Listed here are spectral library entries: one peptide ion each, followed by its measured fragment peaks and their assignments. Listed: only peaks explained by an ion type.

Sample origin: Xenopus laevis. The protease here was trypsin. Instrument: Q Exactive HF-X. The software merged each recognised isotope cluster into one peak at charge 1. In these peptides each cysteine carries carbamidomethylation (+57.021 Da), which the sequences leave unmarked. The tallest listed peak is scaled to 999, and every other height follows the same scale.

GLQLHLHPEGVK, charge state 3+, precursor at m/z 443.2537
'101.071': 262 imm. Q
'102.055': 39 imm. E
'110.071': 268 imm. H
'129.102': 368 y1-H2O
'130.086': 196 y1-NH3
'143.118': 999 a2
'147.113': 242 y1
'171.113': 177 b2
'199.107': 19 int(PE-CO)
'214.154': 40 int(LQ-CO)
'223.155': 71 int(LH-CO)
'227.102': 35 int(PE)
'235.119': 20 int(HP)
'242.150': 47 int(LQ)
'251.150': 261 int(LH)
'282.144': 34 b3-NH3
'284.124': 107 int(PEG)
'299.171': 69 b3
'303.203': 113 y3
'364.233': 40 int(LHL)
'379.208': 41 int(QLH)
'383.192': 60 int(PEGV)
'414.234': 20 y4-H2O
'432.246': 60 y4
'501.292': 25 int(LHLH)
'511.287': 23 y5-H2O
'529.298': 658 y5
'549.313': 29 b5
'570.320': 90 y10-H2O(2+)
'579.324': 35 y10(2+)
'648.346': 85 y6-H2O
'662.399': 26 b6
'666.356': 179 y6
'771.460': 38 a7
'779.440': 183 y7
'799.457': 23 b7
'916.498': 346 y8
'1029.582': 119 y9
'1140.617': 369 y10-NH3
Probability correct: 99%

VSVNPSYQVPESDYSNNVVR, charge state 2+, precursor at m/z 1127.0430
'136.076': 11 imm. Y
'159.113': 11 a2
'175.119': 30 y1
'187.107': 35 b2
'214.118': 18 int(VN)
'268.165': 37 b3-H2O
'292.128': 31 int(YQ)
'348.155': 16 int(PSY)
'379.161': 10 int(SYQ)
'391.197': 11 int(YQV)
'400.219': 20 b4
'462.197': 11 int(NPSY)
'476.213': 122 int(PSYQ)
'497.268': 10 b5
'567.279': 17 b6-NH3
'575.282': 104 int(PSYQV)
'688.371': 19 y6
'851.435': 66 y7
'857.419': 17 b8-H2O
'875.429': 38 b8
'966.462': 22 y8
'974.494': 37 b9
'1053.490': 49 y9
'1182.534': 11 y10
'1262.568': 24 y11-NH3
'1279.591': 999 y11
'1378.658': 181 y12
'1488.697': 41 y13-H2O
'1506.718': 109 y13
'1669.778': 44 y14
'1853.867': 142 y16
Probability correct: 99%

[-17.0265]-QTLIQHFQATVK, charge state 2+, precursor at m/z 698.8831
'101.071': 213 imm. Q
'110.071': 371 imm. H
'120.081': 363 imm. F
'129.102': 999 y1-H2O
'130.086': 294 y1-NH3
'147.113': 514 y1
'326.170': 173 b3
'347.229': 69 y3
'411.261': 175 a4
'439.252': 217 b4
'470.750': 156 y8-H2O(2+)
'471.244': 170 y8-NH3(2+)
'676.380': 91 a6
'690.367': 101 precursor-NH3(2+)
'693.392': 262 y6
'704.371': 151 b6
'830.451': 599 y7
'851.439': 170 b7
'941.477': 85 y8-NH3
'958.514': 129 y8
'1050.538': 186 b9
'1133.573': 235 b10-H2O
'1151.571': 113 b10
Probability correct: 99%